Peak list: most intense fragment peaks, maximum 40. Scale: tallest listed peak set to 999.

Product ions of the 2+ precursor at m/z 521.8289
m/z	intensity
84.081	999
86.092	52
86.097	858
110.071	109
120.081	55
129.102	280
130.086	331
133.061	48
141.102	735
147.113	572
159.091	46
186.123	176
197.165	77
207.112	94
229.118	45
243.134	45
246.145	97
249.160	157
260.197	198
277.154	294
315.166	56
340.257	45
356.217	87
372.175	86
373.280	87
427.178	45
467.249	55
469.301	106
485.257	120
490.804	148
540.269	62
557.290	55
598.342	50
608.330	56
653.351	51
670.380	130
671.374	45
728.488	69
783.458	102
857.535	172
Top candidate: K[+57.0215]EEILLIK (0.45) / [+57.0215]-KEEILLIK (0.40)
The site of the modification is ambiguous.
Protein match: Multifunctional protein CAD (CAD, P27708)
Ion assignments, taking the likeliest candidate: 147.113 y1 +K, 260.197 y2 +I, 373.280 y3 +L, 728.488 y6 +EIL, 857.535 y7 +E, 315.166 b2 +K[+57.0215]E, 557.290 b4 +EI, 670.380 b5 +L, 783.458 b6 +L, 129.102 y1-18, 130.086 y1-17, 427.178 b3-17, 540.269 b4-17, 653.351 b5-17, 243.134 int EI, 340.257 int ILL, 356.217 int EIL, 372.175 int EEI, 469.301 int EILL, 485.257 int EEIL, 84.081 Imm-K-17, 86.097 Imm-L/I

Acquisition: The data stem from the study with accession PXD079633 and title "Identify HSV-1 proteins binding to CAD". Source organism: Homo sapiens. The sample: strain: HEK293T; material: cell lysate; genotype: overexpression of Flag-tagged CAD; treatment: HSV-1 infection. Proteins were digested with trypsin. Data were collected with HCD fragmentation on Q Exactive.